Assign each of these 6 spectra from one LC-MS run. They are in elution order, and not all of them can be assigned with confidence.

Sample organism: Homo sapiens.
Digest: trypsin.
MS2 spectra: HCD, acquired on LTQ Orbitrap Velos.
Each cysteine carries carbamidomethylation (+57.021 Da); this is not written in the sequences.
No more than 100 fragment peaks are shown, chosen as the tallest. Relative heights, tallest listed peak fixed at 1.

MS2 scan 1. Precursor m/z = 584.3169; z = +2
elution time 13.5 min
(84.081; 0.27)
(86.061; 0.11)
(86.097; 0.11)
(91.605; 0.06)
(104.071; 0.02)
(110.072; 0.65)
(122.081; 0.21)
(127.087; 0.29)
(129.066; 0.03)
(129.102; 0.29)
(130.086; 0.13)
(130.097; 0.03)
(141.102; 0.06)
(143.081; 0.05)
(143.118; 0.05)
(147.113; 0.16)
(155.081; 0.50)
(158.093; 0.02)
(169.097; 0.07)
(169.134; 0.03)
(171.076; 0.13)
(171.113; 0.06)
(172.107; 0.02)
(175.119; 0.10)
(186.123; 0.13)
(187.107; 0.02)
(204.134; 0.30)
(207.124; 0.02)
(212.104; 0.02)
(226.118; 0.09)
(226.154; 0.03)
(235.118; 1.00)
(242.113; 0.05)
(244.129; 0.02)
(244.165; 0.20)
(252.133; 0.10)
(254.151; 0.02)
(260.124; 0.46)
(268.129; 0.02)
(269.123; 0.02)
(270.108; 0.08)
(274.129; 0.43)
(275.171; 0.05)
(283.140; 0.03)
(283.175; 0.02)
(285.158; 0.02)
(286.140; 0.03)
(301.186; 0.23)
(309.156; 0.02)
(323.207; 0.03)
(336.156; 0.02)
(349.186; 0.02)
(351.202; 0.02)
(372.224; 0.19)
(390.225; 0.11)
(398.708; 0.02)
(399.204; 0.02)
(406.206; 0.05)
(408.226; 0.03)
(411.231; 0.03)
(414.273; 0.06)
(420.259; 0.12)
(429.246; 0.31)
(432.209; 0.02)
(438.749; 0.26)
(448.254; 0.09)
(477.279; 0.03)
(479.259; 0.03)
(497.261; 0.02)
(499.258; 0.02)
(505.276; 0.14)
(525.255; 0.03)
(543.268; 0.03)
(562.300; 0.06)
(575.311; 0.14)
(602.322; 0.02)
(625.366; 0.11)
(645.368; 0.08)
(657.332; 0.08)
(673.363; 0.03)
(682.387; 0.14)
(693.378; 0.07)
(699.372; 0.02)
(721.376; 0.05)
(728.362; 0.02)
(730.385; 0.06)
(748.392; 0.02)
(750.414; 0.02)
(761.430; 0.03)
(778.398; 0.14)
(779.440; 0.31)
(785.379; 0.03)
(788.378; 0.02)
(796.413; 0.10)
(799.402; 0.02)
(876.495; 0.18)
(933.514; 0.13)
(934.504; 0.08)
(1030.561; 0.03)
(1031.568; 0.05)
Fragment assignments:
| m/z | ion |
|---|---|
| 147.113 | y1 |
| 204.134 | y2 |
| 275.171 | y3 |
| 372.224 | y4 |
| 429.246 | y5 |
| 625.366 | y7 |
| 682.387 | y8 |
| 779.440 | y9 |
| 390.225 | y9 2+ |
| 876.495 | y10 |
| 438.749 | y10 2+ |
| 933.514 | y11 |
| 1030.561 | y12 |
| 235.118 | b2 |
| 543.268 | b6 |
| 796.413 | b9 |
| 398.708 | b9 2+ |
| 129.102 | y1-H2O |
| 130.086 | y1-NH3 |
| 186.123 | y2-H2O |
| 187.107 | y2-NH3 |
| 274.129 | b3-H2O |
| 525.255 | b6-H2O |
| 721.376 | b8-H2O |
| 778.398 | b9-H2O |
| 207.124 | a2 |
| 575.311 | p-H2O 2+ |
| 127.087 | int. PG-CO |
| 129.066 | int. AG |
| 141.102 | int. PA-CO |
| 155.081 | int. PG |
| 169.097 | int. PA |
| 226.118 | int. GPA |
| 252.133 | int. PGP |
| 254.151 | int. GPV |
| 283.140 | int. GPAG |
| 309.156 | int. GPPG |
| 349.186 | int. PGPP |
| 351.202 | int. PGPV |
| 406.206 | int. PGPPG |
| 408.226 | int. PGPVG |
| 448.254 | int. PPGPV |
| 479.259 | int. PVGPAG |
| 505.276 | int. PPGPVG |
| 84.081 | imm. K-NH3 |
| 110.072 | imm. H |
| 934.504 | y11 M+1 |
First choice: HPGPPGPVGPAGK
Confidence: 99%
Modifications: none
Calculated monoisotopic mass: 1166.6196 Da
Intensity explained: 70%

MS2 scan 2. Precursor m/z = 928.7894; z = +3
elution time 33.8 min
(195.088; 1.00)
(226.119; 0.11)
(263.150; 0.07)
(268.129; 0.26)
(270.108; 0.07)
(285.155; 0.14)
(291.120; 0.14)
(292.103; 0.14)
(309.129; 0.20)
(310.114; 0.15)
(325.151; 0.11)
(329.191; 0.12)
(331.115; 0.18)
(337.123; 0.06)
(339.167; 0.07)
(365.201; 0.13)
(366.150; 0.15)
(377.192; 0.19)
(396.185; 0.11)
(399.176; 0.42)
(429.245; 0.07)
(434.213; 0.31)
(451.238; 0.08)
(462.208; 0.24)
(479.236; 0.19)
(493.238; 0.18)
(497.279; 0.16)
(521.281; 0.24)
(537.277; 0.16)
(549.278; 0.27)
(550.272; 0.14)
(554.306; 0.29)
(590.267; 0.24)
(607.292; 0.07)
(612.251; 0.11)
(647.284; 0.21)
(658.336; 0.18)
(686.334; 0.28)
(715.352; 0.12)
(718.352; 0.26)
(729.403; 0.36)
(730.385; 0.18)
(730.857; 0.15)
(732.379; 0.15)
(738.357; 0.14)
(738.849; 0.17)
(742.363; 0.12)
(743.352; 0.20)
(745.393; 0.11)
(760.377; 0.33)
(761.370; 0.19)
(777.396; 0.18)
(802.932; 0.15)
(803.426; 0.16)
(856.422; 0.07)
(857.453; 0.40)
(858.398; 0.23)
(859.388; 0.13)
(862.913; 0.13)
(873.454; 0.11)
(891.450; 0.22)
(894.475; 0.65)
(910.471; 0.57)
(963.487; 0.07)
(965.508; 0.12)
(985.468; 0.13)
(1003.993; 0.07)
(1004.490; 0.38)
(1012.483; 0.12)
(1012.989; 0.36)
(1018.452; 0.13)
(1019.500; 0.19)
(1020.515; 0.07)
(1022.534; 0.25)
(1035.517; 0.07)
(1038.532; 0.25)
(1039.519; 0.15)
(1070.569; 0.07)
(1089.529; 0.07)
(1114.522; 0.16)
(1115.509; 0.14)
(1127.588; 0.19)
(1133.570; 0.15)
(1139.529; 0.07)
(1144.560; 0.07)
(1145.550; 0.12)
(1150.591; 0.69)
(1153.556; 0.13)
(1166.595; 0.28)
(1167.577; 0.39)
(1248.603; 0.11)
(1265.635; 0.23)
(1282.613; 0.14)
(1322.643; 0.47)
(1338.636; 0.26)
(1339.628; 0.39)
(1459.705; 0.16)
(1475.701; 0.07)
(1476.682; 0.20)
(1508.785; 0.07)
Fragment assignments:
| m/z | ion |
|---|---|
| 329.191 | y3 |
| 497.279 | y5 |
| 554.306 | y6 |
| 894.475 | y10 |
| 965.508 | y11 |
| 1022.534 | y12 |
| 1150.591 | y13 |
| 1265.635 | y14 |
| 1322.643 | y15 |
| 1459.705 | y16 |
| 862.913 | y19 2+ |
| 1004.490 | y22 2+ |
| 1089.529 | y24 2+ |
| 1153.556 | y25 2+ |
| 195.088 | b2 |
| 309.129 | b3 |
| 366.150 | b4 |
| 479.236 | b5 |
| 607.292 | b6 |
| 777.396 | b8 |
| 760.377 | b16 2+ |
| 1144.560 | b25 2+ |
| 537.277 | y6-NH3 |
| 1133.570 | y13-NH3 |
| 1248.603 | y14-NH3 |
| 291.120 | b3-H2O |
| 292.103 | b3-NH3 |
| 462.208 | b5-NH3 |
| 590.267 | b6-NH3 |
| 647.284 | b7-NH3 |
| 985.468 | b21-H2O 2+ |
| 451.238 | a5 |
| 226.119 | int. GAP |
| 285.155 | int. NGL |
| 310.114 | int. HGD |
| 549.278 | int. P[Oxidation]GIAGH |
| 550.272 | int. P[Oxidation]GIAGH M+1 |
First choice: GHNGLQGLP[Oxidation]GIAGHHGDQGAPGSVGPAGPR
Confidence: 70%
Other possibilities: something else, 30%

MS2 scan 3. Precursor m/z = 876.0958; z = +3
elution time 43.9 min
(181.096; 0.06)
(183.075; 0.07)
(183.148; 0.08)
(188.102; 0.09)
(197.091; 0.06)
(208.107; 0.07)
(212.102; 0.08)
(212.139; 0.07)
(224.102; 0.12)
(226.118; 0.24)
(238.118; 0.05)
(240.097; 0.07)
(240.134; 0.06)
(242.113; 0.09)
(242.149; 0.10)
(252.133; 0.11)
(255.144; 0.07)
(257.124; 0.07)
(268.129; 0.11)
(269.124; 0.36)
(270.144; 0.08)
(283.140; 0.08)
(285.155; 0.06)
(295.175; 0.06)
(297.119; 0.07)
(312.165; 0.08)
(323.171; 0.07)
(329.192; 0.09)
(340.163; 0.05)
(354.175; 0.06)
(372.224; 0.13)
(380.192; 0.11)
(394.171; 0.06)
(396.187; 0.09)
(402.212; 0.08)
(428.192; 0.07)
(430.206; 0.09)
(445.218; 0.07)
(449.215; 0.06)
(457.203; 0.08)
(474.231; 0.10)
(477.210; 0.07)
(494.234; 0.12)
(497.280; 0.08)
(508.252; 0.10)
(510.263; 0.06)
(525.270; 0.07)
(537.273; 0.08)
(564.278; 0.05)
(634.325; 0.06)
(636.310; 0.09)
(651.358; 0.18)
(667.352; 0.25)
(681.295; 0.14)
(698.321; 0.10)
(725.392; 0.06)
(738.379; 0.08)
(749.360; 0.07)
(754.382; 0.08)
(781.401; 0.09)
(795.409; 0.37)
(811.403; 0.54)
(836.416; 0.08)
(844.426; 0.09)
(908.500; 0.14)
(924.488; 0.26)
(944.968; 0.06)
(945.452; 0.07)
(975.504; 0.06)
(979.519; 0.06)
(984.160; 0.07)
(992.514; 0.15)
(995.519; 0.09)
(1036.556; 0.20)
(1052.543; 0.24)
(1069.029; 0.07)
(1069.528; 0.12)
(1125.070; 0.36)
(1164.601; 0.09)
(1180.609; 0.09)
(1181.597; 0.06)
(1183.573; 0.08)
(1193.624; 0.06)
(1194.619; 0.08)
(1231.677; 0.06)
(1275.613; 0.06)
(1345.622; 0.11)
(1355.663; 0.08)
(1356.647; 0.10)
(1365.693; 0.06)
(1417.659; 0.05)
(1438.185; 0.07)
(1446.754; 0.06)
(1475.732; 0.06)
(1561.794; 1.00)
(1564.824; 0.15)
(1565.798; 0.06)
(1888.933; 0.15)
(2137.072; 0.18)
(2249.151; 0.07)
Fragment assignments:
| m/z | ion |
|---|---|
| 329.192 | y3 |
| 497.280 | y5 |
| 667.352 | y7 |
| 754.382 | y8 |
| 811.403 | y9 |
| 924.488 | y10 |
| 995.519 | y11 |
| 1052.543 | y12 |
| 1180.609 | y13 |
| 1365.693 | y15 |
| 844.426 | y19 2+ |
| 698.321 | b8 |
| 255.144 | y2-NH3 |
| 312.165 | y3-NH3 |
| 537.273 | y6-NH3 |
| 1069.029 | y25-NH3 2+ |
| 681.295 | b8-NH3 |
| 224.102 | int. PGS-H2O |
| 226.118 | int. PGA |
| 242.113 | int. PGS |
| 242.149 | int. GAI |
| 252.133 | int. PGP |
| 257.124 | int. AGQ |
| 268.129 | int. P[Oxidation]GP |
| 269.124 | int. PGN |
| 283.140 | int. GAPG |
| 323.171 | int. PGAP |
| 340.163 | int. NPGA |
| 354.175 | int. PAGQ |
| 380.192 | int. PGAPG |
| 396.187 | int. PGSPG |
| 494.234 | int. PGNPGA |
| 508.252 | int. PGPAGQ |
| 1069.528 | y25-NH3 2+ M+1 |
| 1181.597 | y13 M+1 |
First choice: GFPGNPGAPGSPGPAGQQGAIGSP[Oxidation]GPAGPR
Confidence: 20%
Other possibilities: GFPGNPGAPGSP[Oxidation]GPAGQQGAIGSPGPAGPR, 5%; something else, 75%
Positional isomers that this scan does not fully resolve.

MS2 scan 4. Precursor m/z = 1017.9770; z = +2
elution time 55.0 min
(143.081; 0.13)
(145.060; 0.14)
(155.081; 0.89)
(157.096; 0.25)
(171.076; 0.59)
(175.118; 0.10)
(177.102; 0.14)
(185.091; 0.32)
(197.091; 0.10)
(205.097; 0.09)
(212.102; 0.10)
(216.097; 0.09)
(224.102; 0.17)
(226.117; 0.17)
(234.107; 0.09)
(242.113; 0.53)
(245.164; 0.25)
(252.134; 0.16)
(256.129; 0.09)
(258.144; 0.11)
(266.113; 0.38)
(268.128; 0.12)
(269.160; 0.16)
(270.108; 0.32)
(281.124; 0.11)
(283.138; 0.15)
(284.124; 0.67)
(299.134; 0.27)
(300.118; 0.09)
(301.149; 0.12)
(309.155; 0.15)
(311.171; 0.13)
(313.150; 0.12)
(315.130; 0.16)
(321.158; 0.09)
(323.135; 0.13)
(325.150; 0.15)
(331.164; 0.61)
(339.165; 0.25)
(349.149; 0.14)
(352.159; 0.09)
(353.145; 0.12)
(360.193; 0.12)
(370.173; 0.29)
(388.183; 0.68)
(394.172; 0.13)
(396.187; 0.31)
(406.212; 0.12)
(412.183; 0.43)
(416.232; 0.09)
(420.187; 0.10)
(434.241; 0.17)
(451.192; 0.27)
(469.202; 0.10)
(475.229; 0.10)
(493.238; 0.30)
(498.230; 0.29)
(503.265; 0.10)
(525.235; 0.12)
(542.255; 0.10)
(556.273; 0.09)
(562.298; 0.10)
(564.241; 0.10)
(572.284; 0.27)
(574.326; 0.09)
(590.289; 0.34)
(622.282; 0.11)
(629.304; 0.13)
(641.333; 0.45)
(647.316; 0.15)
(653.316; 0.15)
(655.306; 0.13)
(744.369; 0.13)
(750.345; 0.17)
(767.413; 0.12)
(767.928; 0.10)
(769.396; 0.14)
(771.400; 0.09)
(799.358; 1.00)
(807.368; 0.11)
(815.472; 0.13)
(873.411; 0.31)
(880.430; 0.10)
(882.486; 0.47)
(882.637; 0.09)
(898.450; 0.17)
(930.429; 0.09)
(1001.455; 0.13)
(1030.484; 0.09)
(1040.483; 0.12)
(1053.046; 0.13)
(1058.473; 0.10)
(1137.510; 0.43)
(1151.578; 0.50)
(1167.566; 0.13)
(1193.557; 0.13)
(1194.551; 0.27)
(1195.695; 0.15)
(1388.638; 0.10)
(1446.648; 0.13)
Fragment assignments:
| m/z | ion |
|---|---|
| 234.107 | y3 |
| 331.164 | y4 |
| 388.183 | y5 |
| 799.358 | y9 |
| 1040.483 | y12 |
| 1137.510 | y13 |
| 1194.551 | y14 |
| 1388.638 | y16 |
| 205.097 | b2 |
| 349.149 | b4 |
| 590.289 | b6 |
| 647.316 | b7 |
| 744.369 | b8 |
| 898.450 | b10 |
| 216.097 | y3-H2O |
| 313.150 | y4-H2O |
| 370.173 | y5-H2O |
| 498.230 | y6-H2O |
| 572.284 | b6-H2O |
| 629.304 | b7-H2O |
| 880.430 | b10-H2O |
| 177.102 | a2 |
| 321.158 | a4 |
| 562.298 | a6 |
| 224.102 | int. PGS-H2O |
| 242.113 | int. PGS |
| 252.134 | int. GPP |
| 258.144 | int. SGL |
| 266.113 | int. PGE-H2O |
| 283.138 | int. QGP |
| 284.124 | int. PGE |
| 299.134 | int. GSPG |
| 309.155 | int. GPPG |
| 315.130 | int. GEQ |
| 339.165 | int. PPGS |
| 396.187 | int. PGSPG |
| 406.212 | int. PGPPG |
| 412.183 | int. PGEQ |
| 469.202 | int. PGEQG |
| 493.238 | int. PGPPGS |
| 503.265 | int. PPGPPG |
| 525.235 | int. PGSPGE |
First choice: GFSGLQGPPGPPGSPGEQGPSGA
Confidence: 99%
Modifications: none
Calculated monoisotopic mass: 2033.9443 Da
Intensity explained: 51%

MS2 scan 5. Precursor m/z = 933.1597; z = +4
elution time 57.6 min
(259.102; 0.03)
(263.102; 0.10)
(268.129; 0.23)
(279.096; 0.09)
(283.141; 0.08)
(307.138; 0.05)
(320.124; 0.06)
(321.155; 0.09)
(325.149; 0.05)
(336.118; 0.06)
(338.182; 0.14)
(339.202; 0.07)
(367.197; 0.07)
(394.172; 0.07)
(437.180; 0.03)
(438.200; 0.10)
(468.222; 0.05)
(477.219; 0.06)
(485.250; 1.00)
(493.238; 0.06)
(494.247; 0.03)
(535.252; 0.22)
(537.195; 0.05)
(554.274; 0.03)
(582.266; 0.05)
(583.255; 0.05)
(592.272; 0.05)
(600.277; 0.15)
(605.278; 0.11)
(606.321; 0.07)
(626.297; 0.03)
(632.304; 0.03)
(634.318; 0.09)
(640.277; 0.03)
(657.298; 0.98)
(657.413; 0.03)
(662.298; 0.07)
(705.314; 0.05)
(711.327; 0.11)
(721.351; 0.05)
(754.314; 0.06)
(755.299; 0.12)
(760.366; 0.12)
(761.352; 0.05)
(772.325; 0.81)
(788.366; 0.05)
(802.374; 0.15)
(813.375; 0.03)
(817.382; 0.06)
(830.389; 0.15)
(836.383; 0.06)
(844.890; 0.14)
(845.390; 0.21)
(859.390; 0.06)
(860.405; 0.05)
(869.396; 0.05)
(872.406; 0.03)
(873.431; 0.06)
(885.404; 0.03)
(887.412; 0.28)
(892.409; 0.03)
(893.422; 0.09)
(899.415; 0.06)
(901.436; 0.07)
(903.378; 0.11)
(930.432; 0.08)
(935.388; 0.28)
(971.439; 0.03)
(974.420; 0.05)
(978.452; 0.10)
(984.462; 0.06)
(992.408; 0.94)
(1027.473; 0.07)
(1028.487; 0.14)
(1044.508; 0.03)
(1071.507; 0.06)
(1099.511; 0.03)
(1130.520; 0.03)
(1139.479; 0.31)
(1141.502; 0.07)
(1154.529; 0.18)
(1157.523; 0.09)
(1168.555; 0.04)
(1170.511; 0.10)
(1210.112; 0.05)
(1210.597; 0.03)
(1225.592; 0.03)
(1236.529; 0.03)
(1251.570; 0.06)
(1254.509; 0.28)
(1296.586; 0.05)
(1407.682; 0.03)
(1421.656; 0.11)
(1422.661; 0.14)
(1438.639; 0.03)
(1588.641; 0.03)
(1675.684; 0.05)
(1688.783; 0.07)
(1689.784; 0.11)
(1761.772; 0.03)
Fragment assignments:
| m/z | ion |
|---|---|
| 338.182 | y2 |
| 485.250 | y3 |
| 600.277 | y4 |
| 657.298 | y5 |
| 772.325 | y6 |
| 935.388 | y7 |
| 992.408 | y8 |
| 1139.479 | y9 |
| 1254.509 | y10 |
| 1588.641 | y14 |
| 283.141 | b3 |
| 477.219 | b5 |
| 605.278 | b6 |
| 662.298 | b7 |
| 830.389 | b9 |
| 887.412 | b10 |
| 984.462 | b11 |
| 1154.529 | b13 |
| 626.297 | b14 2+ |
| 1421.656 | b16 |
| 711.327 | b16 2+ |
| 1688.783 | b19 |
| 844.890 | b19 2+ |
| 893.422 | b20 2+ |
| 978.452 | b22 2+ |
| 1071.507 | b24 2+ |
| 321.155 | y2-NH3 |
| 468.222 | y3-NH3 |
| 582.266 | y4-H2O |
| 583.255 | y4-NH3 |
| 640.277 | y5-NH3 |
| 754.314 | y6-H2O |
| 755.299 | y6-NH3 |
| 869.396 | b10-H2O |
| 836.383 | b19-NH3 2+ |
| 259.102 | int. SGGG |
| 263.102 | int. DF |
| 268.129 | int. GPP[Oxidation] |
| 279.096 | int. YD |
| 320.124 | int. DFG |
| 325.149 | int. GPP[Oxidation]G |
| 336.118 | int. GYD |
| 367.197 | int. PP[Oxidation]GV |
| 438.200 | int. P[Oxidation]GPP[Oxidation]G |
| 493.238 | int. PAGPP[Oxidation]G |
| 535.252 | int. PP[Oxidation]GPP[Oxidation]G |
| 494.247 | int. PAGPP[Oxidation]G M+1 |
| 845.390 | b19 2+ M+1 |
| 1422.661 | b16 M+1 |
| 1689.784 | b19 M+1 |
First choice: GPQGHQGPAGPP[Oxidation]GPP[Oxidation]GP[Oxidation]PGPP[Oxidation]GVSGGGYDFGYDGDFYR
Confidence: 70%
Other possibilities: something else, 30%

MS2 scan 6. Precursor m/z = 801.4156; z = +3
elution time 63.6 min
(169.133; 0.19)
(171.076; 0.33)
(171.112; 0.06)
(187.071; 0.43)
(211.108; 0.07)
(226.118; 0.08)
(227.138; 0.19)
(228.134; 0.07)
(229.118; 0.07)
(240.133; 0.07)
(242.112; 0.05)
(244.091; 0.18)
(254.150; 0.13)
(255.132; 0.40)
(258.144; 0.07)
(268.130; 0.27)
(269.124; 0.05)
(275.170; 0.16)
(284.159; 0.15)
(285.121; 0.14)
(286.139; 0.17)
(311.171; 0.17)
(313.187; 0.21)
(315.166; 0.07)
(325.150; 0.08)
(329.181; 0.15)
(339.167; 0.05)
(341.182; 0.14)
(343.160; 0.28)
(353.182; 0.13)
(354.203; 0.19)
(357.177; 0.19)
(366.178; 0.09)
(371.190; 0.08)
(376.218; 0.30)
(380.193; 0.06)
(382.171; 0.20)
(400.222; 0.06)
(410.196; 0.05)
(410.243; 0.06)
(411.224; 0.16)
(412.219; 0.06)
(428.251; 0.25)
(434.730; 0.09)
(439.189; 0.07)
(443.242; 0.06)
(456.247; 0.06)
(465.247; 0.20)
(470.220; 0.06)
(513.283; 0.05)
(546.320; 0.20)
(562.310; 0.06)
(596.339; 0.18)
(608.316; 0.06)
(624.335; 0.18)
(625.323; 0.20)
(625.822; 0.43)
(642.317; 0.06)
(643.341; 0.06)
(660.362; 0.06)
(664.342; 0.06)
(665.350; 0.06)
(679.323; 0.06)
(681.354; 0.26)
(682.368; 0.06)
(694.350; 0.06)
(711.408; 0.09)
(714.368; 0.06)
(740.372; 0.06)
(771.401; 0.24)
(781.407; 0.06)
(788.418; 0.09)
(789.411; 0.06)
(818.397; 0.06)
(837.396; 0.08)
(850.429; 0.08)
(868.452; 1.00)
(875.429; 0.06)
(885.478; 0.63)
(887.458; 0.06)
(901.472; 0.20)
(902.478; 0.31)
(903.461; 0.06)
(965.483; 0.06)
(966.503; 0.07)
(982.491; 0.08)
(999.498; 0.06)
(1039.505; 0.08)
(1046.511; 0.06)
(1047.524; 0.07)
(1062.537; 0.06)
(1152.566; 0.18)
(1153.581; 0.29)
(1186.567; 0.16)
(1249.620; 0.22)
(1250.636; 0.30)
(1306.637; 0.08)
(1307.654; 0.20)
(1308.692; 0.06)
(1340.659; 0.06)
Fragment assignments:
| m/z | ion |
|---|---|
| 275.170 | y3 |
| 376.218 | y4 |
| 546.320 | y6 |
| 660.362 | y7 |
| 788.418 | y9 |
| 885.478 | y10 |
| 443.242 | y10 2+ |
| 999.498 | y11 |
| 1153.581 | y13 |
| 1250.636 | y14 |
| 625.822 | y14 2+ |
| 1307.654 | y15 |
| 187.071 | b2 |
| 286.139 | b3 |
| 343.160 | b4 |
| 456.247 | b5 |
| 1152.566 | b13 |
| 1249.620 | b14 |
| 643.341 | y7-NH3 |
| 714.368 | y8-NH3 |
| 771.401 | y9-NH3 |
| 868.452 | y10-NH3 |
| 434.730 | y10-NH3 2+ |
| 982.491 | y11-NH3 |
| 1039.505 | y12-NH3 |
| 965.483 | y22-NH3 2+ |
| 268.130 | b3-H2O |
| 325.150 | b4-H2O |
| 608.316 | b7-H2O |
| 258.144 | a3 |
| 315.166 | a4 |
| 428.251 | a5 |
| 171.076 | int. P[Oxidation]G |
| 171.112 | int. GL |
| 211.108 | int. EV-H2O |
| 226.118 | int. PGA |
| 227.138 | int. LP[Oxidation] |
| 229.118 | int. EV |
| 254.150 | int. VGP |
| 269.124 | int. PGN |
| 284.159 | int. GLP[Oxidation] |
| 329.181 | int. GLTG |
| 341.182 | int. GLP[Oxidation]G |
| 357.177 | int. SGP[Oxidation]V |
| 366.178 | int. PPGN |
| 371.190 | int. P[Oxidation]GLS |
| 789.411 | y9 M+1 |
First choice: GEVGLP[Oxidation]GLSGP[Oxidation]VGPPGNPGANGLTGAK
Confidence: 65%
Other possibilities: something else, 35%